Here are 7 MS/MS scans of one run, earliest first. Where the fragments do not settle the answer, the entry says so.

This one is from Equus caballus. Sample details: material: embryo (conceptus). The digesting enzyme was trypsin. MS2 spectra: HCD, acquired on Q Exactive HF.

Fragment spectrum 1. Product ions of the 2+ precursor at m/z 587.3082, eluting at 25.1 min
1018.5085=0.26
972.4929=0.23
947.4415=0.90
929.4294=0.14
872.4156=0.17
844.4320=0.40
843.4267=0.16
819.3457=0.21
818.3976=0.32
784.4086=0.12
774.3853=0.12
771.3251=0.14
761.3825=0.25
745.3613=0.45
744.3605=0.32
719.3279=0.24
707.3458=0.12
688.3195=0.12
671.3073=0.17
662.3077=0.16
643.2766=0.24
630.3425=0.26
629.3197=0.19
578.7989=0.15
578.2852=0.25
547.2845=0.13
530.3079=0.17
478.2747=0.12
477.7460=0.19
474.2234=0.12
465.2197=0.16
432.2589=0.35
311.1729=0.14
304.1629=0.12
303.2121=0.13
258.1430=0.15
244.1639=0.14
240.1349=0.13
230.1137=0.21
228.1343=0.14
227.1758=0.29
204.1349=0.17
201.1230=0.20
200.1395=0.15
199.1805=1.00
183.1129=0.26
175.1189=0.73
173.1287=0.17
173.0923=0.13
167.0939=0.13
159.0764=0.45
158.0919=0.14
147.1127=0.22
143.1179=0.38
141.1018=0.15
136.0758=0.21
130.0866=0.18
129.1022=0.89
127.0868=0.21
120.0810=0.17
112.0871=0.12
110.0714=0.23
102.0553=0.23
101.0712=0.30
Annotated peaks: imm. E at 102.06 | imm. R-NH3 at 112.09 | y1-H2O at 129.10 | y1-NH3 at 130.09 | y1 at 147.11 | a2 at 199.18 | b2 at 227.18 | y2 at 303.21 | y3 at 432.26 | y7-H2O++ at 465.22 | y7++ at 474.22 | y4 at 547.28 | precursor-NH3++ at 578.80 | y5 at 719.33 | y6 at 818.40 | y7-H2O at 929.43 | y7 at 947.44
ID: LIEVD(+57.02)DERK
How sure: tentative, 40%
Close rivals: LIE(+57.02)VDDERK, doubtful, 30%
Measured neutral mass: 1172.602 Da

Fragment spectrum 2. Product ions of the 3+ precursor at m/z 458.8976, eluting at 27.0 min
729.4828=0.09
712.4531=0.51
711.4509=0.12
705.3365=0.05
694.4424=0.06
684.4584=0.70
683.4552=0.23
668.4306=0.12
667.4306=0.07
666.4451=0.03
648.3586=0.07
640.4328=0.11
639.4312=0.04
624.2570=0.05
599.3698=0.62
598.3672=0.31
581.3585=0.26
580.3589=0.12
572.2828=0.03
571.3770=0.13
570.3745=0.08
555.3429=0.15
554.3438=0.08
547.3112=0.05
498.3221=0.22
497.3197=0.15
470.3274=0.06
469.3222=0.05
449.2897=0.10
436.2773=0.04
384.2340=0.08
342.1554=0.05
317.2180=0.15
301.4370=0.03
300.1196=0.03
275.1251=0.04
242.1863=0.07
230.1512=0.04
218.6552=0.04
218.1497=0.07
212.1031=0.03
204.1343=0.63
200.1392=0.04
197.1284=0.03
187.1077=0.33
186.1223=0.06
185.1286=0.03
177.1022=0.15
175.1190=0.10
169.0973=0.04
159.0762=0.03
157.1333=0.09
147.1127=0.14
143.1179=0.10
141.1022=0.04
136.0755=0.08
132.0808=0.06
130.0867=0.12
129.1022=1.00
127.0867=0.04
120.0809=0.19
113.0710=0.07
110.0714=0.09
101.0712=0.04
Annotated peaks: imm. H at 110.07 | imm. F at 120.08 | y1-H2O at 129.10 | y1-NH3 at 130.09 | y1 at 147.11 | y2-H2O at 200.14 | y2 at 218.15 | b2 at 342.16 | y6 at 648.36
ID: FH(+57.02)HTFSTEIAK
How sure: doubtful, 35%
Close rivals: none found
Measured neutral mass: 1373.671 Da

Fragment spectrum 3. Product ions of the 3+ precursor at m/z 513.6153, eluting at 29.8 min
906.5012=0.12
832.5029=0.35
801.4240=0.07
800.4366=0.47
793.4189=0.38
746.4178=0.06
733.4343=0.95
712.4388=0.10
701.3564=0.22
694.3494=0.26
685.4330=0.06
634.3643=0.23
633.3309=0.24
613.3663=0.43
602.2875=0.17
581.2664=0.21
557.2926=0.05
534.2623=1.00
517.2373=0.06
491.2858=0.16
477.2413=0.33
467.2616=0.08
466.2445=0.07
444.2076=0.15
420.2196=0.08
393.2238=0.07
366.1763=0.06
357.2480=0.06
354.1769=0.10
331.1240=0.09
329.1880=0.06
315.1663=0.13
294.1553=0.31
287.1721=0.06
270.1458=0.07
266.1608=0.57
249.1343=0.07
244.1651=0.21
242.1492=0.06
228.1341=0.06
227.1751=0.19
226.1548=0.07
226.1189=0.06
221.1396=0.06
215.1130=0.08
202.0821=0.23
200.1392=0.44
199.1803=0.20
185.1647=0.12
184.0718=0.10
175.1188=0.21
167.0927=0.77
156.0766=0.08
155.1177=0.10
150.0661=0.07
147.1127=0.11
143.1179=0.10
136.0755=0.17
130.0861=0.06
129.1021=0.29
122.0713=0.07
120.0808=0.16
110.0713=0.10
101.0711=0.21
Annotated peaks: no assignments
ID: unassigned
Measured neutral mass: 1537.824 Da

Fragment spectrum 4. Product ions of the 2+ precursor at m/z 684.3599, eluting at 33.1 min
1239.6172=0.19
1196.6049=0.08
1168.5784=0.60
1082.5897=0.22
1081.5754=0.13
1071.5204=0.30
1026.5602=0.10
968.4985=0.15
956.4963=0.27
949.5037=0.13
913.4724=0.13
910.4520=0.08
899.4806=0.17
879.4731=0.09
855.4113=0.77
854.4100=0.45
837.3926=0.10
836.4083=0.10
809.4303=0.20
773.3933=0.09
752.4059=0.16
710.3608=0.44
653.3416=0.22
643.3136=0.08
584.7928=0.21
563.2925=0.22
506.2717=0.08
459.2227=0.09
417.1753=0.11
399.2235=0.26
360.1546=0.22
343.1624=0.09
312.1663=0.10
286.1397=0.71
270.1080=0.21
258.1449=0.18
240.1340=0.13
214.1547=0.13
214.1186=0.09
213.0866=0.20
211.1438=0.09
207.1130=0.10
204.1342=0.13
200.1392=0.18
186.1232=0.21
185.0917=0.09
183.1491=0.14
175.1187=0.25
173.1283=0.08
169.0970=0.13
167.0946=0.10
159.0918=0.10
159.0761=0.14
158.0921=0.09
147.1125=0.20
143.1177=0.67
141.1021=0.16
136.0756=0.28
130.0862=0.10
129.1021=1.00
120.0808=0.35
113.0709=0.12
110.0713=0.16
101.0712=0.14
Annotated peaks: no assignments
ID: no reliable match
Measured neutral mass: 1366.705 Da

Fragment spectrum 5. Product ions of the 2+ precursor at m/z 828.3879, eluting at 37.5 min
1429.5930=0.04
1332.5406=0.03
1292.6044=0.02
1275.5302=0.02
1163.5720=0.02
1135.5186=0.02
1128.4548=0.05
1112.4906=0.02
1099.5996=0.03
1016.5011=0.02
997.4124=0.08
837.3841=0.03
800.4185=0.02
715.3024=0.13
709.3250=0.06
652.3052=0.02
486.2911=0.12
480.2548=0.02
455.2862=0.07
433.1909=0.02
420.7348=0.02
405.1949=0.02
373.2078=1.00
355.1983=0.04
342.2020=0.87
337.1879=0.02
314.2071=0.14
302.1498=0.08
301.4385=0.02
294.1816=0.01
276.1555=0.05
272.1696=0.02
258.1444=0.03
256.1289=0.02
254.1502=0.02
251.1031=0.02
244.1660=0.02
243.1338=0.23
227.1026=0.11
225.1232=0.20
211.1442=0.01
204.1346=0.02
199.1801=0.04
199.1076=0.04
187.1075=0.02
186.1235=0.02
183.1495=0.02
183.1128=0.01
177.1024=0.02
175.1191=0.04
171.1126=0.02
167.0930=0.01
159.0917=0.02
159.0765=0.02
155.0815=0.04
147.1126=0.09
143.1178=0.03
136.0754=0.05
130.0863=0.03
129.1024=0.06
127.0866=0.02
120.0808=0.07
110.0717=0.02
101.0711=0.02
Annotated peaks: no assignments
ID: unassigned
Measured neutral mass: 1654.761 Da

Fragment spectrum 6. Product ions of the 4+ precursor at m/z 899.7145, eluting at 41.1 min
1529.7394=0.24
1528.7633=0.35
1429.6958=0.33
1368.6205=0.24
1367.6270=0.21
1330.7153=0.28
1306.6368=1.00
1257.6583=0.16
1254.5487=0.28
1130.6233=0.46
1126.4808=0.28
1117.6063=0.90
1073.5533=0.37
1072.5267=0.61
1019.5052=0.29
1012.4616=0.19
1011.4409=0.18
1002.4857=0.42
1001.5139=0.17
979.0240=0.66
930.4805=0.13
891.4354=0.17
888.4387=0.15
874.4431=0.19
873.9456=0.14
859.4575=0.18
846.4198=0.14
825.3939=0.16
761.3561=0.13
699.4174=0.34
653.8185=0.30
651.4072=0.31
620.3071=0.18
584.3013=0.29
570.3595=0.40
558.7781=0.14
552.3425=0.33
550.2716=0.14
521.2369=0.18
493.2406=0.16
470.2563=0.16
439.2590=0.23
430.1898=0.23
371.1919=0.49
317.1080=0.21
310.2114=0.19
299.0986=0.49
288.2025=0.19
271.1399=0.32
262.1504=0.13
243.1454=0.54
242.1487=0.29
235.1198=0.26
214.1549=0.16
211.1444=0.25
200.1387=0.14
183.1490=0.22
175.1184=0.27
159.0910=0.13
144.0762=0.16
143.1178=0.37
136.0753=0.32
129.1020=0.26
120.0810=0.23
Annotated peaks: imm. Y at 136.08 | y1 at 175.12 | int(VPL) at 310.21 | int(PPYY) at 521.24 | b10-NH3++ at 550.27 | b10++ at 558.78 | int(PPYYV) at 620.31 | int(PLVELV) at 651.41 | y12++ at 653.82 | b13-H2O++ at 761.36 | y8 at 846.42 | y23+++ at 859.46 | y16++ at 873.95 | y16++ M+1 at 874.44 | b8-NH3 at 888.44 | y17++ at 930.48 | y18++ at 979.02 | b9-H2O at 1001.51 | b9-NH3 at 1002.49 | b9 at 1019.51 | y10 at 1072.53 | y12 at 1306.64
ID: QC(+57.02)IVAHPVNPPYYVPLVELVPHPETSPATVDR as its M+1 isotope
How sure: fairly confident, 90%
Close rivals: none found
Modifications: carbamidomethylation on C2 | Molecular formula: C164H252N42O47S | Species: Equus caballus | Measured neutral mass: 3594.829 Da (M+1 peak)

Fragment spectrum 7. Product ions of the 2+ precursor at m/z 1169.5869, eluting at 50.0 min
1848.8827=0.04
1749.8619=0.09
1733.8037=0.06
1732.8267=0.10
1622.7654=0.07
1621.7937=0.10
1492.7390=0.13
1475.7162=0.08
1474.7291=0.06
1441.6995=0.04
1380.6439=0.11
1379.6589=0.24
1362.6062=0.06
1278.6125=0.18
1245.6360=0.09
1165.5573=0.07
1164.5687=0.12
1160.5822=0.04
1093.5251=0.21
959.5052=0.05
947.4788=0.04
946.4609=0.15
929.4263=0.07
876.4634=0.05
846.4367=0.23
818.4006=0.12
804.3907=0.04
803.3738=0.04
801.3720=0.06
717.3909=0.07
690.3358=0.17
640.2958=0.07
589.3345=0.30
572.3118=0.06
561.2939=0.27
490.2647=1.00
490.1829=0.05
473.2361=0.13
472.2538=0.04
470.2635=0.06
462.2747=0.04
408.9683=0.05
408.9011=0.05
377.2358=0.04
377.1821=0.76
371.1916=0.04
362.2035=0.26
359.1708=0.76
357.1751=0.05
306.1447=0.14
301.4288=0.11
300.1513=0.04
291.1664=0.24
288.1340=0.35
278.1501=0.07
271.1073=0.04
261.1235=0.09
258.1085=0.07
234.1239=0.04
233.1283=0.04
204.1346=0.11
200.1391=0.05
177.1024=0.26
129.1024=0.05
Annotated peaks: y1-H2O at 129.10 | a1 at 177.10 | y2 at 204.13 | int(QE) at 258.11 | a2 at 278.15 | b2-H2O at 288.13 | y3 at 291.17 | b2 at 306.14 | int(VQE) at 357.18 | b3-H2O at 359.17 | y4 at 362.20 | int(QEL) at 371.19 | b3 at 377.18 | a4 at 462.27 | int(LVQE) at 470.26 | b4-H2O at 472.25 | y5-NH3 at 473.24 | b4 at 490.26 | y6 at 561.29 | b5 at 589.33 | y7 at 690.34 | b6 at 717.39 | y8-NH3 at 801.37 | y8 at 818.40 | b7 at 846.44 | y9-NH3 at 929.43 | y9 at 946.46 | b8 at 959.51 | y10 at 1093.53 | precursor-H2O++ at 1160.58 | y11 at 1164.57 | b11 at 1245.64 | y12 at 1278.61 | y13 at 1379.66 | y14-H2O at 1474.73 | y14-NH3 at 1475.72 | y14 at 1492.74 | y15 at 1621.79 | y16-NH3 at 1732.83 | y16 at 1749.86
ID: (+57.02)-FTALVQELTNAFQQEAQASGK
How sure: leaning, 65%
Close rivals: none found
Measured neutral mass: 2337.159 Da